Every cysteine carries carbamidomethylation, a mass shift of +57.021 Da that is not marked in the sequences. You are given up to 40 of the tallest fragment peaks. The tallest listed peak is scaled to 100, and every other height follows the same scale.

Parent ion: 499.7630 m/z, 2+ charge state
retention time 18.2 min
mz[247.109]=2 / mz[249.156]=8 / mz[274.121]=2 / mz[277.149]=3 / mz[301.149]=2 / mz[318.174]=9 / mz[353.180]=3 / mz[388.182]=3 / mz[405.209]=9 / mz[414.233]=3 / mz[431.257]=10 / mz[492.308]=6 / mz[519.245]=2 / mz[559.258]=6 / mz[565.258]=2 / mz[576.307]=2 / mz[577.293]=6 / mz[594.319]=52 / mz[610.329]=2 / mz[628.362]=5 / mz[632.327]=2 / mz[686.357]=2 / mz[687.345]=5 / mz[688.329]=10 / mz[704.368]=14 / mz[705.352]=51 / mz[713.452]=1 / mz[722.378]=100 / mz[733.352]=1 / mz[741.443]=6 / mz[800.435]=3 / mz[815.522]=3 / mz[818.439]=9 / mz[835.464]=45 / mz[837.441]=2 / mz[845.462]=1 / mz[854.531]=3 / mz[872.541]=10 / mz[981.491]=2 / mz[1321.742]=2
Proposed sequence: YLQYLNGK
Chance of being right: 0.99
Other possibilities: none
Modified residues: none
Matched intensity: 77%
Protein match: Superoxide dismutase (PDIGIT_LOCUS9213, A0A9W4UK25)
Protein positions: 207-214
Explained peaks:
a2 249.156
b2 277.149
y3-NH3 301.149
y3 318.174
y6-NH3(2+) 353.180
b3-NH3 388.182
b3 405.209
y4-NH3 414.233
y4 431.257
y5-NH3 577.293
y5 594.319
y6-NH3 705.352
y6 722.378
y7-NH3 818.439
y7 835.464

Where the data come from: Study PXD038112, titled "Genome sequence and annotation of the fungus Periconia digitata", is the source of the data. Taxonomy: Periconia digitata. The sample: strain: Y3 (CNCM I-4278); material: mycelium. Proteins were subjected to digestion with trypsin. Source instrument: timsTOF Pro.